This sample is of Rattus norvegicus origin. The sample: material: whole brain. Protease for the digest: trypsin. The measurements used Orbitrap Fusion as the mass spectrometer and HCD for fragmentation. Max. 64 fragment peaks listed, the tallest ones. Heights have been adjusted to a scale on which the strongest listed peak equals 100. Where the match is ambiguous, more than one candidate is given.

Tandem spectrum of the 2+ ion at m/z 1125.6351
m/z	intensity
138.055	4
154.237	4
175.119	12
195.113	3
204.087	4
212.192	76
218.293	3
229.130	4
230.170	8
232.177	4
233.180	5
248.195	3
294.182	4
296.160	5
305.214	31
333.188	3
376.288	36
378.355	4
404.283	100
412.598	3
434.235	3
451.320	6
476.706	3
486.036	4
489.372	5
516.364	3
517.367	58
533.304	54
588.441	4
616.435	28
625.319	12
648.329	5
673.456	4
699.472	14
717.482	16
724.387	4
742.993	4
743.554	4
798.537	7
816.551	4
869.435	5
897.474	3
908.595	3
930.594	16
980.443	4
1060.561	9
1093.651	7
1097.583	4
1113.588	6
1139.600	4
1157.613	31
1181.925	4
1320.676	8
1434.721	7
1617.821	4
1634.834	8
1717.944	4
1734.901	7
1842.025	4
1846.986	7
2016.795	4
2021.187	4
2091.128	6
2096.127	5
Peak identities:
175.119,y1 +R
333.188,y3 +SA
434.235,y4 +T
533.304,y5 +V
648.329,y6 +D
1060.561,y10
1157.613,y11 +P
1320.676,y12 +Y
1434.721,y13 +N
1634.834,y15 +TV
1846.986,y17 +LV
404.283,b1 +[TMTpro]-V
517.367,b2 +L
616.435,b3 +V
717.482,b4 +T
816.551,b5 +V
930.594,b6 +N
1093.651,b7 +Y
229.130,y2-NH3
1139.600,y11-H2O
1617.821,y15-NH3
699.472,b4-H2O
798.537,b5-H2O
376.288,a1
489.372,a2
588.441,a3
195.113,int. PP
296.160,int. PPT
625.319,int. PPTITD
305.214,whole tag
Assignment: [TMTpro]-VLVTVNYPPTITDVTSAR
Estimated probability: 0.99
Formula: C95[13C]7H169N23[15N]2O31
Calculated monoisotopic mass: 2249.2592 Da
Bonds covered: 13 of 17
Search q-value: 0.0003
Observed mass: 2249.256 Da
Residues whose order the peaks leave open: P9-T12, S16-A17